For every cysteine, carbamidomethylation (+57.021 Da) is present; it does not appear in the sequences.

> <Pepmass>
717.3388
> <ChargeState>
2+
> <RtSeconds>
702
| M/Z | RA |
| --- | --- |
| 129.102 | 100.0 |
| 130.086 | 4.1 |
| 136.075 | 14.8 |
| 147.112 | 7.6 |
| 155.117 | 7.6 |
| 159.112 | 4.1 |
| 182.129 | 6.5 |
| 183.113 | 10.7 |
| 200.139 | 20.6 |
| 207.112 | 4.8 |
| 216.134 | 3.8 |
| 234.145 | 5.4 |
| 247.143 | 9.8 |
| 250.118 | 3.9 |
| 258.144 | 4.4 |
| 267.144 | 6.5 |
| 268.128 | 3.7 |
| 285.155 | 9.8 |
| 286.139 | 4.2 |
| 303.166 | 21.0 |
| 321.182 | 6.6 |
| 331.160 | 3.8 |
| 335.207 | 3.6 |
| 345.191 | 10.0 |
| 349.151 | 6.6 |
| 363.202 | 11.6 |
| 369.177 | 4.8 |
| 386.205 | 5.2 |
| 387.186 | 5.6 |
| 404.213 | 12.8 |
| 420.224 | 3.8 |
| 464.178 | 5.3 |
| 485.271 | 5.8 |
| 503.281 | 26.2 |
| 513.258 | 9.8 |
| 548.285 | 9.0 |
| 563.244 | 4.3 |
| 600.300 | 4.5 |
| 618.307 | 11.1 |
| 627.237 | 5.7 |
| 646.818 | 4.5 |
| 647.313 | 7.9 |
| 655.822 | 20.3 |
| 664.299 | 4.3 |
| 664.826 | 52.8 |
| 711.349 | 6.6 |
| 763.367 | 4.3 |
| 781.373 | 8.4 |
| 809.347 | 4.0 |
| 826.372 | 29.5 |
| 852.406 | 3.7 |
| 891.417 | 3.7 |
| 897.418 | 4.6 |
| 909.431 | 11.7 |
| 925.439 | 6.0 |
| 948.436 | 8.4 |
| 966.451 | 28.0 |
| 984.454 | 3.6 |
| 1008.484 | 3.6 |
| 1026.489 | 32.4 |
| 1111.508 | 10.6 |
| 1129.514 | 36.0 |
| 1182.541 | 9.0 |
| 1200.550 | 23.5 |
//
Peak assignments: none made
First choice: no peptide assigned
Measured neutral mass: 1432.663 Da

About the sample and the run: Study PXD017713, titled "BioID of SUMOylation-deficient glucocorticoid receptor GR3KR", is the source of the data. organism=Homo sapiens. The protease used was trypsin. The peptide ions were fragmented by HCD; the mass spectrometer was LTQ Orbitrap Elite.